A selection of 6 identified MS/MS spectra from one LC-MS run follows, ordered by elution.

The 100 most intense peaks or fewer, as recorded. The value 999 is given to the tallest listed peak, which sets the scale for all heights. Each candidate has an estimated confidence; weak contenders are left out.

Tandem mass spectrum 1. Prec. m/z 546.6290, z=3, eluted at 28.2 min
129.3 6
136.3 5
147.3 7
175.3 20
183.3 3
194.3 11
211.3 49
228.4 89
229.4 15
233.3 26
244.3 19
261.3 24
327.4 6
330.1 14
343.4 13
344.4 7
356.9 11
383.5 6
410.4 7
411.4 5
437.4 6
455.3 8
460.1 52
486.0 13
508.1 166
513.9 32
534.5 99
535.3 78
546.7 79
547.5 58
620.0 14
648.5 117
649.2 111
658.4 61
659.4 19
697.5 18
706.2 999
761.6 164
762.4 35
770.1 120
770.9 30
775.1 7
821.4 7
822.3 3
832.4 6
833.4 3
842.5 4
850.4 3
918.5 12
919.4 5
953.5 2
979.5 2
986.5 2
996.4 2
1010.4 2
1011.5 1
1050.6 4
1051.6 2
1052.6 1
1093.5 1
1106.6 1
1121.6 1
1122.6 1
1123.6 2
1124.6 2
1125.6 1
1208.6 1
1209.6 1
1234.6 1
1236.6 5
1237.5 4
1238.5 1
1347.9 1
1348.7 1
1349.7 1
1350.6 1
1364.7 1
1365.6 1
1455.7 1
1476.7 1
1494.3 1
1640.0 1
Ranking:
1. VQDGGNPPRASSALLR (confidence 0.90)
Error: +0.4 ppm | Bonds covered: 5 of 15 | Organism: Mus musculus
Fragment matches: 175.3 -> y1; 228.4 -> b2; 508.1 -> y15-NH3^3 or y15-H2O^3; 513.9 -> y15^3; 534.5 -> y10^2; 648.5 -> y13^2; 706.2 -> y14^2; 770.1 -> y15^2

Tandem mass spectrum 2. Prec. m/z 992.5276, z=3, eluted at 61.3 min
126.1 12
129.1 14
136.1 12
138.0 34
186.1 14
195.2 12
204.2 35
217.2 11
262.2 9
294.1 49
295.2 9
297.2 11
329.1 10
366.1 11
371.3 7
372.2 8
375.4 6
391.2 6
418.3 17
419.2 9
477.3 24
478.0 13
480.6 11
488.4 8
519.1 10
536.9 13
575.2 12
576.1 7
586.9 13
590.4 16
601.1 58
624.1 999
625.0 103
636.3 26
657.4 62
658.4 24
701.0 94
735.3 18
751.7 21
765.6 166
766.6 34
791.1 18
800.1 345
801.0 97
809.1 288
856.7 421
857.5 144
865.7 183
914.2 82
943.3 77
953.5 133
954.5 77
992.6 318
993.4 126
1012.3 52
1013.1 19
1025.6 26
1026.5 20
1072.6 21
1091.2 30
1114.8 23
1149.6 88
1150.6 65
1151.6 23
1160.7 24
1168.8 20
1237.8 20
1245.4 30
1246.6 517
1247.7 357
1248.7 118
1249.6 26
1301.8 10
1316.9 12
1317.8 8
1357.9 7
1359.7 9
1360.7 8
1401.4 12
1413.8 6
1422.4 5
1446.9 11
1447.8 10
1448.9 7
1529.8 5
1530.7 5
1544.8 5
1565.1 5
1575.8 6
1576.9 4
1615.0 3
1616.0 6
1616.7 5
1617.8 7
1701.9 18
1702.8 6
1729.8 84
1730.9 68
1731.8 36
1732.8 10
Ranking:
1. DTAPARPLHLQAEESLPPVPAQPGQLSR (confidence 0.98)
Error: -0.5 ppm | Bonds covered: 9 of 27 | Organism: Mus musculus
Fragment matches: 477.3 -> y9^2; 601.1 -> b11^2; 624.1 -> y12^2; 657.4 -> y6; 658.4 -> y6 M+1; 701.0 -> b13^2; 765.6 -> b14^2; 800.1 -> b15-H2O^2; 809.1 -> b15^2; 856.7 -> y8 or b16-H2O^2; 865.7 -> b16^2; 914.2 -> b17^2; 953.5 -> y9; 954.5 -> y9 M+1; 1012.3 -> b19^2; 1072.6 -> b10; 1149.6 -> y11; 1150.6 -> y11 M+1; 1246.6 -> y12; 1247.7 -> y12 M+1; 1529.8 -> b14; 1530.7 -> b14 M+1; 1729.8 -> b16; 1730.9 -> b16 M+1

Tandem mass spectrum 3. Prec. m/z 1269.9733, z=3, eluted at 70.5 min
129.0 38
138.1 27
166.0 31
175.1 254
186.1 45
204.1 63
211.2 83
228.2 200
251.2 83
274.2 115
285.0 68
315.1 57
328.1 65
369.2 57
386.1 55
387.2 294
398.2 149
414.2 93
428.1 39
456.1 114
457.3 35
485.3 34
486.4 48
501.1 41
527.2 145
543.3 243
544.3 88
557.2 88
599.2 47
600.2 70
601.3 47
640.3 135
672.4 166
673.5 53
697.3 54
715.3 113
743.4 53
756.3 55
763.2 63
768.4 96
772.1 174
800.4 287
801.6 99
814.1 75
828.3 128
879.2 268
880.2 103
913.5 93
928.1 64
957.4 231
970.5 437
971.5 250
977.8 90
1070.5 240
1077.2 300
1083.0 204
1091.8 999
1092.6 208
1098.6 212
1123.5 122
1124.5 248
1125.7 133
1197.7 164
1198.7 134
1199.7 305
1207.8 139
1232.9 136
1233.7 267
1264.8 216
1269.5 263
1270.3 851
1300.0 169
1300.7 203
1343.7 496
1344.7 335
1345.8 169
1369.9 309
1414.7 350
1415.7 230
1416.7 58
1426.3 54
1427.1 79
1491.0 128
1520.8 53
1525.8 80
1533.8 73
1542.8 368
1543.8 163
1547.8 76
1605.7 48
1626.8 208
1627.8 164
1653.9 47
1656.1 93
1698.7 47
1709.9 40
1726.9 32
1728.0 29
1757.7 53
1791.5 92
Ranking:
1. VQGEADDLEIKAQTQPDDQAIQAGSTQGLQEGVLVR (confidence 0.99)
Error: +1.5 ppm | Bonds covered: 27 of 35 | Organism: Mus musculus
Fragment matches: 175.1 -> y1; 211.2 -> b2-NH3; 228.2 -> b2; 274.2 -> y2; 285.0 -> b3; 369.2 -> y3-H2O; 387.2 -> y3; 414.2 -> b4; 485.3 -> b5; 486.4 -> y4; 543.3 -> y5; 544.3 -> y5 M+1; 600.2 -> b6; 672.4 -> y6; 673.5 -> y6 M+1; 697.3 -> b7-H2O; 715.3 -> b7; 772.1 -> y15^2; 800.4 -> y7; 801.6 -> y7 M+1; 814.1 -> b15^2; 828.3 -> b8; 913.5 -> y8; 928.1 -> y18^2; 957.4 -> b9; 970.5 -> y9; 971.5 -> y9 M+1; 977.8 -> b18^2; 1070.5 -> b10; 1077.2 -> b20^2; 1083.0 -> y21-NH3^2 or y21-H2O^2; 1091.8 -> y21^2; 1098.6 -> y10; 1124.5 -> b21-H2O^2; 1197.7 -> b22^2; 1199.7 -> y11; 1343.7 -> y13; 1344.7 -> y13 M+1; 1369.9 -> y26^2; 1414.7 -> y14; 1415.7 -> y14 M+1; 1426.3 -> y27^2; 1491.0 -> y28^2; 1525.8 -> y15-NH3; 1542.8 -> y15; 1543.8 -> y15 M+1; 1626.8 -> b15; 1627.8 -> b15 M+1; 1709.9 -> y17-NH3; 1726.9 -> y17; 1728.0 -> y17 M+1

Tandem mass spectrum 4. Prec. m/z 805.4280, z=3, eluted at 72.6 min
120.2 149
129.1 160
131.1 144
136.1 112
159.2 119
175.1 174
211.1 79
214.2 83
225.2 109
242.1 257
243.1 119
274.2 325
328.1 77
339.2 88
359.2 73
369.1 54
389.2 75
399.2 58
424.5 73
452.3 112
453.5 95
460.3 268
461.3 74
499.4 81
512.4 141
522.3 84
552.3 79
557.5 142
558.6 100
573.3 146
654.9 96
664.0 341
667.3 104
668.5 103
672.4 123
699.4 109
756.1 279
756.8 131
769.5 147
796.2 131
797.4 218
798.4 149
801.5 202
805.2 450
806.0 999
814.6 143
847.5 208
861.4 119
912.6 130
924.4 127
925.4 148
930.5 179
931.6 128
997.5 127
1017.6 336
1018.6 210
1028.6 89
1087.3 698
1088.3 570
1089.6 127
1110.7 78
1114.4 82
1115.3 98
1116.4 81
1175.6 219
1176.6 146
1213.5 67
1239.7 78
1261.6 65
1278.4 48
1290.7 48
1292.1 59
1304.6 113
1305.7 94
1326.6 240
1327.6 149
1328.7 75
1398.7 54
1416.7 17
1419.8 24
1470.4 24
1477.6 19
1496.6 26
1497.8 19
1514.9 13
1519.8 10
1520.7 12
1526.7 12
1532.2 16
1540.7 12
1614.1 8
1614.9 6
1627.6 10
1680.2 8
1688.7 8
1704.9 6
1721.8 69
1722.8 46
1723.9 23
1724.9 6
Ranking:
1. KQAALSGINGGLESASEEVIWVR (confidence 0.99)
Error: +0.8 ppm | Bonds covered: 17 of 22 | Organism: Mus musculus
Fragment matches: 129.1 -> b2^2; 159.2 -> immonium W; 175.1 -> y1; 274.2 -> y2; 328.1 -> b3; 399.2 -> b4; 460.3 -> y3; 461.3 -> y3 M+1; 499.4 -> b11^2; 512.4 -> b5; 573.3 -> y4; 654.9 -> b14-H2O^2; 664.0 -> b14^2; 672.4 -> y5; 699.4 -> b15^2; 769.5 -> b8; 801.5 -> y6; 814.6 -> y15-H2O^2; 930.5 -> y7; 931.6 -> y7 M+1; 997.5 -> b11; 1017.6 -> y8; 1018.6 -> y8 M+1; 1110.7 -> b12; 1175.6 -> y10; 1176.6 -> y10 M+1; 1239.7 -> b13; 1304.6 -> y11; 1305.7 -> y11 M+1; 1326.6 -> b14; 1327.6 -> b14 M+1

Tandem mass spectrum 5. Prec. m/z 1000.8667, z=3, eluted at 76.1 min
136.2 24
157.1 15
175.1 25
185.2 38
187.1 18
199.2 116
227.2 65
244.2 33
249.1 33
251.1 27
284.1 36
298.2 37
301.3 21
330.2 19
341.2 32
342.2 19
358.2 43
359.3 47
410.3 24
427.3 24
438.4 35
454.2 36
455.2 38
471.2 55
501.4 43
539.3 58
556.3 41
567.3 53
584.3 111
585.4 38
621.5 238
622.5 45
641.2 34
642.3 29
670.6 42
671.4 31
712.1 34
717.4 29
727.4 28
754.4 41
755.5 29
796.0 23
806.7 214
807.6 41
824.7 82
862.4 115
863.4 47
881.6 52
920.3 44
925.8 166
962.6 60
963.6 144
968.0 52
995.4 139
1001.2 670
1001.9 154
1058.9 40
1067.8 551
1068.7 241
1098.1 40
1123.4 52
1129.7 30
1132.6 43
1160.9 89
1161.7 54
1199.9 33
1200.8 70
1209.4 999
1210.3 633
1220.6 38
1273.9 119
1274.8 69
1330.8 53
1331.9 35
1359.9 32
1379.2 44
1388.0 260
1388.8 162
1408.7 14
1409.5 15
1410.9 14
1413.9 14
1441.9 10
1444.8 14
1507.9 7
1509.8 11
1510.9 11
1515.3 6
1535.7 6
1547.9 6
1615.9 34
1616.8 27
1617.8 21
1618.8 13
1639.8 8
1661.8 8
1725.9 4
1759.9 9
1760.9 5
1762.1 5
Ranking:
1. ILGGNEPGEPIYIGHIVPLGAADTDGRLR (confidence 0.99)
Error: -1.5 ppm | Bonds covered: 16 of 28 | Organism: Mus musculus
Fragment matches: 136.2 -> immonium Y; 175.1 -> y1; 199.2 -> a2; 227.2 -> b2; 251.1 -> y4^2; 284.1 -> b3; 341.2 -> b4; 359.3 -> y6^2; 455.2 -> b5; 501.4 -> y4; 556.3 -> a6; 567.3 -> b6-NH3; 584.3 -> b6; 585.4 -> b6 M+1; 621.5 -> y12^2; 717.4 -> y6; 727.4 -> y14^2; 796.0 -> y15^2; 806.7 -> y23^3; 824.7 -> y16^2; 925.8 -> y27^3; 962.6 -> y18^2; 963.6 -> y28^3; 1067.8 -> y20^2; 1160.9 -> y22^2; 1209.4 -> y23^2; 1273.9 -> y24^2; 1330.8 -> y25^2; 1388.0 -> y27^2; 1759.9 -> b17

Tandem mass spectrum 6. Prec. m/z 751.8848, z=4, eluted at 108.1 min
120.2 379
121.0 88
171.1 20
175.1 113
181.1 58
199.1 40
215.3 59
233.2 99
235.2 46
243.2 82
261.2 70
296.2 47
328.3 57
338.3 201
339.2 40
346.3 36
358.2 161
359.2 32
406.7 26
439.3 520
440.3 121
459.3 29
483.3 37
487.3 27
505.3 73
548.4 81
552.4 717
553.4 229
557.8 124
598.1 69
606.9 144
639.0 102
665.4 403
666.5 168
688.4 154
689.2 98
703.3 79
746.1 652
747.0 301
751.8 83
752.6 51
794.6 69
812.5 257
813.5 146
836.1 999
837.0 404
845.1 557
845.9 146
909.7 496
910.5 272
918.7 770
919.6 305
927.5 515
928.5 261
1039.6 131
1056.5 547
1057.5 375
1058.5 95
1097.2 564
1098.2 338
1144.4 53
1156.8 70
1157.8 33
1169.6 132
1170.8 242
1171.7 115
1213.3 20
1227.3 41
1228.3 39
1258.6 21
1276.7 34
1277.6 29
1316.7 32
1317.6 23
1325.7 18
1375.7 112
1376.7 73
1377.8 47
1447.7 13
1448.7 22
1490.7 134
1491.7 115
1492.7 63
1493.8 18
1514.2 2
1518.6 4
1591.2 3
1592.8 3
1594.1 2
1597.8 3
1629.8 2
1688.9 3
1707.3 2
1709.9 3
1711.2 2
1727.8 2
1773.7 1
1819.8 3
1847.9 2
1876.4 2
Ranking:
1. LTMHLVEEHSVVDPTFIEDFLLTYR (confidence 0.99)
Error: +1.6 ppm | Bonds covered: 16 of 24 | Organism: Mus musculus
Fragment matches: 120.2 -> immonium F; 175.1 -> y1; 215.3 -> b2; 233.2 -> b4-H2O^2; 328.3 -> b3-H2O; 338.3 -> y2; 346.3 -> b3; 439.3 -> y3; 440.3 -> y3 M+1; 483.3 -> b4; 552.4 -> y4; 553.4 -> y4 M+1; 639.0 -> b11^2; 665.4 -> y5; 666.5 -> y5 M+1; 688.4 -> b12^2; 746.1 -> b13^2; 812.5 -> y6; 813.5 -> y6 M+1; 836.1 -> b15-H2O^2; 845.1 -> b15^2; 909.7 -> b16-H2O^2; 918.7 -> b16^2; 927.5 -> y7; 928.5 -> y7 M+1; 1039.6 -> b18^2; 1056.5 -> y8; 1057.5 -> y8 M+1; 1097.2 -> b19^2; 1169.6 -> y9; 1170.8 -> b20^2; 1227.3 -> b21^2; 1258.6 -> b11-H2O; 1276.7 -> b11; 1277.6 -> b11 M+1; 1316.7 -> y10; 1317.6 -> y10 M+1; 1375.7 -> b12; 1376.7 -> b12 M+1; 1490.7 -> b13; 1491.7 -> b13 M+1; 1629.8 -> y13; 1688.9 -> b15

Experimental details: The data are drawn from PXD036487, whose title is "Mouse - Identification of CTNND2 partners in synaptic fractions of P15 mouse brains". The biological material was derived from Mus musculus. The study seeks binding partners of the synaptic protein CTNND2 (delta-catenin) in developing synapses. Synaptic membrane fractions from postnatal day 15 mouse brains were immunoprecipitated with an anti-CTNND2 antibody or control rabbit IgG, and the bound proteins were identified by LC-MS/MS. Brain subcellular fractionation gave CHAPS-solubilised synaptic membranes; co-IP used anti-CTNND2 or IgG cross-linked to protein G magnetic beads; on-bead trypsin/LysC digestion; C18 StageTip desalting; LC-MS/MS on an Orbitrap Fusion. Sample conditions: strain: Swiss; material: brain synaptic membrane fraction; time: postnatal day 15. The peptides come from proteins digested with trypsin. Mass spectrometer Orbitrap Fusion, fragmentation HCD. Fragment m/z values are accurate only to about 0.5.